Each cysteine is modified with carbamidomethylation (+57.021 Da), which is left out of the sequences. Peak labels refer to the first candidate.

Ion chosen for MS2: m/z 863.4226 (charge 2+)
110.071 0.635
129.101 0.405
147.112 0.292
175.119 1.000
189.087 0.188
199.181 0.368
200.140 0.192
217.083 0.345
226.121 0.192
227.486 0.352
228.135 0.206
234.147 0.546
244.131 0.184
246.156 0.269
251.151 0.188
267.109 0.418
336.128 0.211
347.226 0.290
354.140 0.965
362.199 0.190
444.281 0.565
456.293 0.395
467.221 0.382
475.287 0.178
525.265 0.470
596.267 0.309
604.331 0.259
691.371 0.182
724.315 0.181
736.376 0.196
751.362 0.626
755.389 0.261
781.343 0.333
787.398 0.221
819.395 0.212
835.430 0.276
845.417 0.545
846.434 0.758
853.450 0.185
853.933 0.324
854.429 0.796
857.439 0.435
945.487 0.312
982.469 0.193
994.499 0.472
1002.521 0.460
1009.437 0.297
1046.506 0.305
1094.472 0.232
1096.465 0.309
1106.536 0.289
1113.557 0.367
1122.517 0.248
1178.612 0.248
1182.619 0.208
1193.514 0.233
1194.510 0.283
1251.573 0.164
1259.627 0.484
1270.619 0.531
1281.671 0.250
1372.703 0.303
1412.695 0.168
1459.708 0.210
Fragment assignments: imm H = 110.07 | y1-H2O = 129.10 | y1 = 147.11 | a2 = 189.09 | b2 = 217.08 | y2 = 234.15 | b3-H2O = 336.13 | y3 = 347.23 | b3 = 354.14 | b4 = 467.22 | y4 = 475.29 | b5 = 596.27 | y5 = 604.33 | b6 = 724.32 | y13²⁺ = 755.39 | b7 = 781.34 | precursor-H2O²⁺ = 854.43 | y9 = 1002.52 | b9 = 1009.44 | y10-NH3 = 1113.56 | b10 = 1122.52 | b11 = 1251.57 | y11 = 1259.63 | y12 = 1372.70
ID: SEHLEQGPMIEQLSK, almost certain, 99%
Calculated monoisotopic mass: 1724.8403 Da
Bond coverage: 12 of 14
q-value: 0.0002
Taxon: Bos taurus
Order not fixed by the main ion series: S1-E2, P8-M9

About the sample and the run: This one is from Bos taurus. Conditions of this sample: strain: Holstein; material: rumen epithelium. Digestion: trypsin. The instrument was Q Exactive HF, and the fragmentation method was HCD.